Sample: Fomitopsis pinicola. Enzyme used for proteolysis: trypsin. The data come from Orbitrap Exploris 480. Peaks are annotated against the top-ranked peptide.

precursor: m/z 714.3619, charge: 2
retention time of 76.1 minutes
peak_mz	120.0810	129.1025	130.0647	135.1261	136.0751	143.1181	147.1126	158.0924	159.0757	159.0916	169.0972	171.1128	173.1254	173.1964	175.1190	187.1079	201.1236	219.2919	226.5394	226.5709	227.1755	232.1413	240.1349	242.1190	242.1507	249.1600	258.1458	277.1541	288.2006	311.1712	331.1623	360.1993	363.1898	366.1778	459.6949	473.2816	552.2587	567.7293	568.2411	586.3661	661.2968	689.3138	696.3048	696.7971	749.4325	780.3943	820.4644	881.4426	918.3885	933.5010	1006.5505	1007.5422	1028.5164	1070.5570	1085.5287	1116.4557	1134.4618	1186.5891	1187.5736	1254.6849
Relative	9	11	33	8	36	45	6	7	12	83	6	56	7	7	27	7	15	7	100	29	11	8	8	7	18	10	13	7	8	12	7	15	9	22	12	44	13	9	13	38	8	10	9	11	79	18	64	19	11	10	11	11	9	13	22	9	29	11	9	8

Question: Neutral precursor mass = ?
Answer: 1426.709 Da, obtained as 2 × (m/z − 1.00728).

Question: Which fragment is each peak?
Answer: 175.1190 -> y1, 780.3943 -> y6, 881.4426 -> y7, 1028.5164 -> y8, 1085.5287 -> y9, 1186.5891 -> y10, 171.1128 -> b2, 242.1507 -> b3, 158.0924 -> y1-NH3, 143.1181 -> a2, 120.0810 -> imm F

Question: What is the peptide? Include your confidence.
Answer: GLATGFTFETLDR
Confidence: 0.99
Other candidates: nothing close
Likely also present: DLHWHNDSEWAYILQGR (3+, m/z 714.00): 232.1413 -> y2, 360.1993 -> y3, 366.1778 -> b3, 552.2587 -> b4, 586.3661 -> y5, 749.4325 -> y6, 918.3885 -> b7, 1006.5505 -> y8, 1134.4618 -> b9